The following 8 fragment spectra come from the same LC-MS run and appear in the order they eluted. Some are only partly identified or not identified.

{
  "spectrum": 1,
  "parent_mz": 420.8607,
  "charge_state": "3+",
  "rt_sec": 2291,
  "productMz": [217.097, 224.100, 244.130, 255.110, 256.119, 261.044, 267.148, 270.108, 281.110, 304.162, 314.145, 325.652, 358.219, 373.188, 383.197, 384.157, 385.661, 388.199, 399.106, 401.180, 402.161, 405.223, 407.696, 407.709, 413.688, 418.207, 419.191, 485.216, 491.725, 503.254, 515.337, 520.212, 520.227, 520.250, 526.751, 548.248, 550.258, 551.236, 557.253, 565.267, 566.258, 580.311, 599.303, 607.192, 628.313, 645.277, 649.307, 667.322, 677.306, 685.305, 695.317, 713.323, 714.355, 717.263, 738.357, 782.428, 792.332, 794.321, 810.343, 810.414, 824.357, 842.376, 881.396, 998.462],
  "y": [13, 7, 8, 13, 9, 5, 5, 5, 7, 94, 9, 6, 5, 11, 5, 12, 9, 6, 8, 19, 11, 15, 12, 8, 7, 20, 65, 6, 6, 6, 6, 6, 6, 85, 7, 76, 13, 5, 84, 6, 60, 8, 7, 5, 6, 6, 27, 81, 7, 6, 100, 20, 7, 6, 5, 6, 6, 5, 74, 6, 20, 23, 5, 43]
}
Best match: FDREFFDER - near certain
Explained intensity: 62%
Identified fragments:
y(2)	304.162
y(3)-18	401.180
y(3)-17	402.161
y(3)	419.191
a(4)	520.250
b(4)	548.248
y(8)^2	557.253
y(4)	566.258
a(5)	667.322
b(5)-18	677.306
b(5)	695.317
y(5)	713.323
b(6)	842.376
y(7)	998.462

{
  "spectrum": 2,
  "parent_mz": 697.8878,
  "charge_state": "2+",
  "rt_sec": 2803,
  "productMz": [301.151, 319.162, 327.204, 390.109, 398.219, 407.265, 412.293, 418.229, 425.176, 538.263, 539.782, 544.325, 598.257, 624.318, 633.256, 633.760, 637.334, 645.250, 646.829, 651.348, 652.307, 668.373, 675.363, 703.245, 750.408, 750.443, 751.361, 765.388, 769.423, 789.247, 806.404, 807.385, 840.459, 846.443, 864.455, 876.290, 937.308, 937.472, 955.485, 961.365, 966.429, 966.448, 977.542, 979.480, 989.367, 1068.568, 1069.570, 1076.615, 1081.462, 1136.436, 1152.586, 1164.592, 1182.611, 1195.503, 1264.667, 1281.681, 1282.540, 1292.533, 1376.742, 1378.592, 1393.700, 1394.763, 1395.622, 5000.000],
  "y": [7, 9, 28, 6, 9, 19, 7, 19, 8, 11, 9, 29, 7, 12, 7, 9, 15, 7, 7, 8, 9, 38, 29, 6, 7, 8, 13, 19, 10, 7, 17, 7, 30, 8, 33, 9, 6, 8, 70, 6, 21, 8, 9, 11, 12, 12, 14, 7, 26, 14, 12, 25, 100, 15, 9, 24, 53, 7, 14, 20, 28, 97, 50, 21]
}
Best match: LVNIDATHIVDGK - near certain
Explained intensity: 48%
Identified fragments:
y(3)-18	301.151
y(3)	319.162
b(3)	327.204
y(4)	418.229
internal DATH	425.176
y(6)-17	651.348
y(6)	668.373
y(7)	769.423
y(8)	840.459
b(8)-18	846.443
b(8)	864.455
y(9)-18	937.472
y(9)	955.485
b(9)	977.542
y(10)	1068.568
y(10) isotope	1069.570
b(10)	1076.615
y(11)-18	1164.592
y(11)	1182.611
y(12)-17	1264.667
y(12)	1281.681
precursor	1394.763
Apparently also in the isolation window: LSNDC(+57.02)MMHFLK, charge 2, m/z 698.32; its peaks: y(3) 407.265, y(4) 544.325, y(5) 675.363, y(6) 806.404, b(8) 989.367, y(8) 1081.462, b(9) 1136.436, y(9) 1195.503, y(10) 1282.540

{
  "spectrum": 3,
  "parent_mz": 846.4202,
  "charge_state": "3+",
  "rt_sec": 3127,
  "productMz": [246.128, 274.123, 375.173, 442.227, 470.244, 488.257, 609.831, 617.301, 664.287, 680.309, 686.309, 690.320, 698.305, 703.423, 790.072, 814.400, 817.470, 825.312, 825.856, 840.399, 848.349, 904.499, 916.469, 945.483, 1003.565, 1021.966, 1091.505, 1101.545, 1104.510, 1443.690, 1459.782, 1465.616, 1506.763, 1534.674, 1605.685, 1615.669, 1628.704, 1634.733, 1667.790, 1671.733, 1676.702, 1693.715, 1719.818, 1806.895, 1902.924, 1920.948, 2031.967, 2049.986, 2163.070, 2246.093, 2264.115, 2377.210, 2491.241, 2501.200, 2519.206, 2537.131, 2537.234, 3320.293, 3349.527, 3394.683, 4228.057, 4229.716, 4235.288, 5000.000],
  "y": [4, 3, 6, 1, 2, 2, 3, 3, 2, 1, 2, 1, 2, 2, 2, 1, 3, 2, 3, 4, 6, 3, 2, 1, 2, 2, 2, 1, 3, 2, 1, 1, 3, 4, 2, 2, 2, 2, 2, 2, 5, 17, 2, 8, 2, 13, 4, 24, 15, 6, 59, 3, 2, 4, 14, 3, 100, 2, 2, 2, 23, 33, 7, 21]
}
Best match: C(+57.02)ITLENSSGDKDVDVSNWTLKR - very likely
Explained intensity: 58%
Identified fragments:
a(2)	246.128
b(2)	274.123
b(3)	375.173
b(4)-18	470.244
b(4)	488.257
b(5)	617.301
y(5)	703.423
y(6)	817.470
precursor-18^3	840.399
y(7)	904.499
y(8)	1003.565
b(14)	1534.674
y(16)	1806.895
y(17)-18	1902.924
y(17)	1920.948
y(18)-18	2031.967
y(18)	2049.986
y(19)	2163.070
y(20)-18	2246.093
y(20)	2264.115
y(21)	2377.210
precursor	2537.234

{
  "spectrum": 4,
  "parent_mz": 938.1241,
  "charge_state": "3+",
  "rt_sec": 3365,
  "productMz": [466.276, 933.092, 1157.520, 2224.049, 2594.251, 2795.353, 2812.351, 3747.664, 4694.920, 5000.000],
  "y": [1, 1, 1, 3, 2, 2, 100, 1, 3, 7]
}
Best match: FAAGNKPC(+57.02)LIFHGELFDNEADYKR - toss-up
Identified fragments:
y(3)	466.276
y(9)	1157.520
y(18)	2224.049
y(22)	2594.251
precursor	2812.351

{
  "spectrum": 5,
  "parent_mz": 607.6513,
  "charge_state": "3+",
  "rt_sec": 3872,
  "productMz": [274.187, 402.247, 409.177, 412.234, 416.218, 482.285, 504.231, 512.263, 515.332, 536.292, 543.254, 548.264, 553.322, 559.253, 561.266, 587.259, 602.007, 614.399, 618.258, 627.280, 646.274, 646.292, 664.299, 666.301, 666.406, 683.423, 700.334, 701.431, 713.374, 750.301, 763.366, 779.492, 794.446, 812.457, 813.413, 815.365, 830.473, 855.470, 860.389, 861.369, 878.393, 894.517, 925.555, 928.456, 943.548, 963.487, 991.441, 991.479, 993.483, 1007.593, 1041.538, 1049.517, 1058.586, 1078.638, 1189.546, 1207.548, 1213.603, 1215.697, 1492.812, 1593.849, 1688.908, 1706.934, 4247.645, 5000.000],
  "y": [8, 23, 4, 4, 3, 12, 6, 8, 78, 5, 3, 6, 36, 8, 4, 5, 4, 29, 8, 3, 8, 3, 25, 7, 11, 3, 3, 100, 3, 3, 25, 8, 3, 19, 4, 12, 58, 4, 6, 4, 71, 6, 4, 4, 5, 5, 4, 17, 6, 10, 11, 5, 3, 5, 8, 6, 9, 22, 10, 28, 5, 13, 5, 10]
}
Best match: KMSTTDVDLESVLQVR - near certain
Explained intensity: 59%
Identified fragments:
y(2)	274.187
y(3)	402.247
y(4)	515.332
y(5)	614.399
b(6)-18	646.292
b(6)	664.299
y(6)-18	683.423
y(6)	701.431
b(7)	763.366
y(7)-18	812.457
y(7)	830.473
b(8)-18	860.389
b(8)-17	861.369
b(8)	878.393
y(8)-18	925.555
a(9)	963.487
b(9)	991.479
y(9)	1058.586
b(11)-18	1189.546
b(11)	1207.548

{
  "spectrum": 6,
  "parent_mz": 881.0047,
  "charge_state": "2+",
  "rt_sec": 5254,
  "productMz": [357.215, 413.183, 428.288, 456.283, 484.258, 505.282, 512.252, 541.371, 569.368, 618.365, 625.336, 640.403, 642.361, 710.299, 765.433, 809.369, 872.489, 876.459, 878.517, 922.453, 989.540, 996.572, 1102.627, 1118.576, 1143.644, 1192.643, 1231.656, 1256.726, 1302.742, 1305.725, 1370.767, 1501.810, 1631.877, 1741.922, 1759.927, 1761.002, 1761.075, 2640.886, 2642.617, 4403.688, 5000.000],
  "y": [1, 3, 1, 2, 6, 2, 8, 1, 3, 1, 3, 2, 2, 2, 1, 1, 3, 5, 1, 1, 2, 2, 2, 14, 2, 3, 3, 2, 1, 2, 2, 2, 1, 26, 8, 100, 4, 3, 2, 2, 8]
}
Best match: KLDVLANELFINMLK - very likely
Explained intensity: 56%
Identified fragments:
b(3)	357.215
a(4)	428.288
b(4)	456.283
y(4)	505.282
a(5)	541.371
b(5)	569.368
y(5)	618.365
b(6)	640.403
y(6)	765.433
precursor-17^2	872.489
y(7)	878.517
y(8)-18	989.540
b(9)	996.572
b(10)	1143.644
y(10)	1192.643
b(11)	1256.726
y(11)	1305.725
b(12)	1370.767
b(13)	1501.810
precursor	1761.002
Apparently also in the isolation window: QPFGVIPVLVDEDGFK, charge 2, m/z 880.47; its peaks: b(6) 642.361, y(6) 710.299, y(7) 809.369, y(8) 922.453, y(10) 1118.576, y(11) 1231.656, y(15) 1631.877

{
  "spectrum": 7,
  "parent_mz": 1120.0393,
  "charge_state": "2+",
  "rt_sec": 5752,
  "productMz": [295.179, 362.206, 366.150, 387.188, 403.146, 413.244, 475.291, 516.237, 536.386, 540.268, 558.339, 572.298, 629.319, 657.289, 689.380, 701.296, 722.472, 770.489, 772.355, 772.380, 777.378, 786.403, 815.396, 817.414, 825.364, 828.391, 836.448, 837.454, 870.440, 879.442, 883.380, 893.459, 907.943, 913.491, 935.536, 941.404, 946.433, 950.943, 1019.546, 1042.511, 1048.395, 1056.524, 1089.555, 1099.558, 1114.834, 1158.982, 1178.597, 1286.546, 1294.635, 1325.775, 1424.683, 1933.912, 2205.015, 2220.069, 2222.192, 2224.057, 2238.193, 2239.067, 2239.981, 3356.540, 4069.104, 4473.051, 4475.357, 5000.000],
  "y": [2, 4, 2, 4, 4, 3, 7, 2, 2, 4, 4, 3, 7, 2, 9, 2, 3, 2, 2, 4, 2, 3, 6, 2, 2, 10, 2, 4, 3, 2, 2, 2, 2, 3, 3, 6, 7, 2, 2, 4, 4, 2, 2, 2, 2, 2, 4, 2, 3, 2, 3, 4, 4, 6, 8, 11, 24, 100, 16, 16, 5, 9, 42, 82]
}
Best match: LLDASEWMDDQVFDVLTNK - very likely
Explained intensity: 32%
Identified fragments:
y(3)	362.206
b(4)	413.244
y(4)	475.291
b(6)	629.319
y(6)	689.380
b(7)	815.396
y(7)	836.448
y(8)	935.536
b(8)	946.433
y(10)	1178.597
b(11)-18	1286.546
y(12)	1424.683
precursor	2239.067

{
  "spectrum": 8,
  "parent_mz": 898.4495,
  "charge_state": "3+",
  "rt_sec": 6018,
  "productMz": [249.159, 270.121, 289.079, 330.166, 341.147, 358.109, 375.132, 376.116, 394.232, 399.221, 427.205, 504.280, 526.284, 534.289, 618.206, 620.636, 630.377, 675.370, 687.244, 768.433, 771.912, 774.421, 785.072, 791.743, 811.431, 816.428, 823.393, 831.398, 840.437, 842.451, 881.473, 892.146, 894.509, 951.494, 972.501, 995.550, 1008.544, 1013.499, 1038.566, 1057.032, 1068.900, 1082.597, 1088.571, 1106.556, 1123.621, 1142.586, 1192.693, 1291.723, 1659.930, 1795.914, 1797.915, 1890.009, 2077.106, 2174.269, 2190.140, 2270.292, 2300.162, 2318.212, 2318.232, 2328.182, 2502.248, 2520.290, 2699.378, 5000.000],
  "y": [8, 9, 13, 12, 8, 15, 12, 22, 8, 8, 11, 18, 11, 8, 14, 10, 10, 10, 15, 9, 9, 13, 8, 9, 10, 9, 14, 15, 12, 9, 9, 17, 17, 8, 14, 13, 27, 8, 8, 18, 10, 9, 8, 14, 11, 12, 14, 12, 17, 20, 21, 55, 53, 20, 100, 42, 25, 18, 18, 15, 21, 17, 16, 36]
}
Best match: (+42.01)-MDSQNSVETLTIALIDTLSDKNDK - very likely
Explained intensity: 32%
Identified fragments:
internal VET	330.166
b(3)-18	358.109
b(3)	376.116
y(4)	504.280
b(6)-18	687.244
y(19)^2	1038.566
y(15)	1659.930
y(17)	1890.009
y(20)	2190.140
b(21)-18	2300.162
y(21)	2318.212
y(23)-18	2502.248
y(23)	2520.290

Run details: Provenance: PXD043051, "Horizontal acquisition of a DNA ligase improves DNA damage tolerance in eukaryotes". The sample analysed here came from Adineta vaga. Recorded for this sample: material: whole animal soluble protein extract. The peptides come from proteins digested with trypsin. Measurements were performed with timsTOF Pro as the instrument.